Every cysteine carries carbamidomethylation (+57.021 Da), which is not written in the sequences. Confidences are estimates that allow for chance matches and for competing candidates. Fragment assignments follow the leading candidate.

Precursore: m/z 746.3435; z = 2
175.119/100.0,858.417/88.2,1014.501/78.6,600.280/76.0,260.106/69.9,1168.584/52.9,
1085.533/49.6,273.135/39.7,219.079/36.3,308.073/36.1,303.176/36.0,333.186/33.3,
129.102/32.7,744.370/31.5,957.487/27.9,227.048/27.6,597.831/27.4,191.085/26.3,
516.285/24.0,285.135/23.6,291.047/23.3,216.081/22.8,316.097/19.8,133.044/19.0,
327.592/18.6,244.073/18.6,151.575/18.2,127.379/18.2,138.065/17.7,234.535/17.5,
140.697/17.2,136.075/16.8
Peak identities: 175.119 (y1), 858.417 (y7), 1014.501 (y9), 260.106 (b2), 1085.533 (y10), 219.079 (M(ox)A internal), 308.073 (CM(ox) internal), 303.176 (y2), 744.370 (y6), 957.487 (y8), 191.085 (M(ox)A-CO internal), 516.285 (y4), 133.044 (C(cam) immonium)
First choice: VCM(ox)AGVNNNNVQR - near certain
Calculated mass: 1490.6718 Da | Precursor mass error: +0.4 ppm | Bonds covered: 9 of 12 | From protein: Aminotransferase (tyrB, B4EYI8) | Species: Proteus mirabilis | Observed mass: 1490.672 Da

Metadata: Species listed for the study: Candida albicans and Proteus mirabilis HI4320. Protease for the digest: trypsin. Data were collected on Q Exactive HF.